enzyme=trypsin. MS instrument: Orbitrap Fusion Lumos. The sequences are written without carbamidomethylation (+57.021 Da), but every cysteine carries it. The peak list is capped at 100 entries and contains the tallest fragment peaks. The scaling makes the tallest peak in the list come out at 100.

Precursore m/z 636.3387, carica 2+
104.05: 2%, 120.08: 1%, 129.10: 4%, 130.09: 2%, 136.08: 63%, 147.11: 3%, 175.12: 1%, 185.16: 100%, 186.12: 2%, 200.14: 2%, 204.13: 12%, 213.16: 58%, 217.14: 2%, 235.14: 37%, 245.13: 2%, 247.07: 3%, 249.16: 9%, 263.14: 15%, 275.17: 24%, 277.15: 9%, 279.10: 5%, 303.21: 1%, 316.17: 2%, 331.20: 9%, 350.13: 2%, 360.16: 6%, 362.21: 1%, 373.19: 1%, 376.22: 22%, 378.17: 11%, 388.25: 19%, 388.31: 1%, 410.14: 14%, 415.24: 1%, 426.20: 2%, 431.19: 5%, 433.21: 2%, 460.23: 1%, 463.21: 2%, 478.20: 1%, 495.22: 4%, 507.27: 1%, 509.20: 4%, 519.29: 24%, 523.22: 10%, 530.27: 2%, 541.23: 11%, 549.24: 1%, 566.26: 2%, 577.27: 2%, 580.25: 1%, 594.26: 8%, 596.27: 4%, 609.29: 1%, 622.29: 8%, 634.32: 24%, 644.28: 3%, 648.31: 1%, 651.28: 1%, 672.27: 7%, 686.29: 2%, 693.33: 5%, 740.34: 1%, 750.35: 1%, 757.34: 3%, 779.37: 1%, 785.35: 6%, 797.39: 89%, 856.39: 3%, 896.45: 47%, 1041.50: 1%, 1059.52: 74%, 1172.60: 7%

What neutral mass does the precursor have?
1270.663 Da, i.e. (m/z − 1.00728) × 2.

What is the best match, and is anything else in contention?
VLYVYDMLAGK (99%)

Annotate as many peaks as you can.
104.05 is imm(M), 129.10 is y1-H2O, 130.09 is y1-NH3, 136.08 is imm(Y), 147.11 is y1, 185.16 is a2, 186.12 is y2-H2O, 204.13 is y2, 213.16 is b2, 217.14 is int(ML-CO), 235.14 is int(YV-CO), 245.13 is int(ML), 247.07 is int(DM), 249.16 is int(LY-CO), 263.14 is int(YV), 275.17 is y3, 277.15 is int(LY), 279.10 is int(YD), 316.17 is int(MLA), 360.16 is int(DML), 373.19 is int(MLAG), 376.22 is b3, 378.17 is int(VYD), 388.25 is y4, 410.14 is int(YDM), 426.20 is int(YVY), 431.19 is int(DMLA), 509.20 is int(VYDM), 519.29 is y5, 523.22 is int(YDML), 541.23 is int(YVYD), 634.32 is y6, 779.37 is y7-H2O, 797.39 is y7, 896.45 is y8, 1041.50 is y9-H2O, 1059.52 is y9, 1172.60 is y10

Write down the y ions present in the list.
y1, y2, y3, y4, y5, y6, y7, y8, y9 and y10.